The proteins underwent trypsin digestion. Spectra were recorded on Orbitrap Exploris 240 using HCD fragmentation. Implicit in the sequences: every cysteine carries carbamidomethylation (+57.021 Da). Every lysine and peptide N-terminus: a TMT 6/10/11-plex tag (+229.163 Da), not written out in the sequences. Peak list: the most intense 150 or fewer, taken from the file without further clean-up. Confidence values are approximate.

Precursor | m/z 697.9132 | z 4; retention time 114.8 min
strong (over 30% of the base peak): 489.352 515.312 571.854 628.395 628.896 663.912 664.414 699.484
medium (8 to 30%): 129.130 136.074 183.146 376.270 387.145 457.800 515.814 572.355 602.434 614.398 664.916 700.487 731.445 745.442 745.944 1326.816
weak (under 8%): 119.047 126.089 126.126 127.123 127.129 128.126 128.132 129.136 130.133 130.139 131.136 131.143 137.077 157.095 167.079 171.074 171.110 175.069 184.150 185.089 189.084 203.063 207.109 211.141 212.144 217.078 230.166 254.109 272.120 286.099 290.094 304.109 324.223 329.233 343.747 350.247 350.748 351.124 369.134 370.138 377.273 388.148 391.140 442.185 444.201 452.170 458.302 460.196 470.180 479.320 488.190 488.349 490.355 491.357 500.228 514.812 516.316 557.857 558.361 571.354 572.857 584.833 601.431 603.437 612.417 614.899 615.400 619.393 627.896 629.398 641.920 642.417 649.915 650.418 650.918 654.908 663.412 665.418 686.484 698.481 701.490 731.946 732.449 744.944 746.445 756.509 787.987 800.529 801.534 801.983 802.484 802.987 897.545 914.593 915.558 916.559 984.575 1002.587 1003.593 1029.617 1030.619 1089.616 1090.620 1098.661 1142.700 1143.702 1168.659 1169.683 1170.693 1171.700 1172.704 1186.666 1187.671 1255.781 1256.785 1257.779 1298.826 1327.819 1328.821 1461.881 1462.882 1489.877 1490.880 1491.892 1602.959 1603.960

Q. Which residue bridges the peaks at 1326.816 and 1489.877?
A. Difference 163.061, in line with tyrosine (Y) (residue mass 163.063).

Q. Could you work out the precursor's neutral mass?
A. Applying (m/z − 1.00728) × 4 yields 2787.624 Da.

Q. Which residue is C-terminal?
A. Lysine, written K.

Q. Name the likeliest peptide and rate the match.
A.
  VKLDDLLAYLPSSDTPLLK 0.99

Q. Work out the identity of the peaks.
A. 126.126 reporter; 127.123 reporter; 127.129 reporter; 128.126 reporter; 128.132 reporter; 129.130 reporter; 129.136 reporter; 130.133 reporter; 130.139 reporter; 131.136 reporter; 131.143 reporter; 136.074 imm(Y); 137.077 imm(Y) M+1; 157.095 internal-PS-CO; 167.079 internal-PS-H2O; 175.069 internal-SS; 183.146 internal-LP-CO; 184.150 internal-LP-CO M+1; 185.089 internal-PS; 189.084 internal-DT-CO; 203.063 internal-SD; 211.141 internal-LP; 212.144 internal-LP M+1; 217.078 internal-DT; 230.166 tag ion; 254.109 internal-PSS-H2O; 272.120 internal-PSS; 286.099 internal-SDT-H2O; 290.094 internal-SSD; 304.109 internal-SDT; 324.223 internal-PLL; 329.233 b1; 343.747 b2++; 350.247 y4++; 350.748 y4++ M+1; 376.270 y1; 377.273 y1 M+1; 387.145 internal-PSSD; 388.148 internal-PSSD M+1; 391.140 internal-SSDT; 457.800 b4++; 458.302 b4++ M+1; 488.190 internal-PSSDT; 489.352 y2; 490.355 y2 M+1; 491.357 y2 M+2; 515.312 b5++; 515.814 b5++ M+1; 516.316 b5++ M+2; 571.854 b6++; 572.355 b6++ M+1; 572.857 b6++ M+2; 584.833 y9-H2O++; 602.434 y3; 603.437 y3 M+1; 619.393 b7-H2O++; 628.395 b7++; 628.896 b7++ M+1; 629.398 b7++ M+2; 654.908 b8-H2O++; 663.912 b8++; 664.414 b8++ M+1; 664.916 b8++ M+2; 665.418 b8++ M+3; 686.484 b2; 745.442 b9++; 745.944 b9++ M+1; 746.445 b9++ M+2; 800.529 y5; 801.534 y5 M+1; 801.983 b10++; 802.484 b10++ M+1; 802.987 b10++ M+2; 897.545 y6-H2O; 914.593 b4; 915.558 y6; 916.559 y6 M+1; 984.575 y7-H2O; 1002.587 y7; 1003.593 y7 M+1; 1029.617 b5; 1030.619 b5 M+1; 1089.616 y8; 1090.620 y8 M+1; 1142.700 b6; 1143.702 b6 M+1; 1168.659 y9-H2O; 1186.666 y9; 1187.671 y9 M+1; 1255.781 b7; 1256.785 b7 M+1; 1257.779 b7 M+2; 1298.826 a8; 1326.816 b8; 1327.819 b8 M+1; 1328.821 b8 M+2; 1461.881 a9; 1462.882 a9 M+1; 1489.877 b9; 1490.880 b9 M+1; 1491.892 b9 M+2; 1602.959 b10; 1603.960 b10 M+1

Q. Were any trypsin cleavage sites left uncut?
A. Yes: after K2 (1 in all).

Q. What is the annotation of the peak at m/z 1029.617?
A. m/z 1029.617 is assigned as b5, that is, the first 5 residues (VKLDD), charge 1+.

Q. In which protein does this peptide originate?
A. Conserved oligomeric Golgi complex subunit 1 (Cog1, Q9Z160), residues 524 to 542; number of other genes with the same peptide: 1.

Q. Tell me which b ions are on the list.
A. b1, b2, b4, b5, b6, b7, b8, b9 and b10.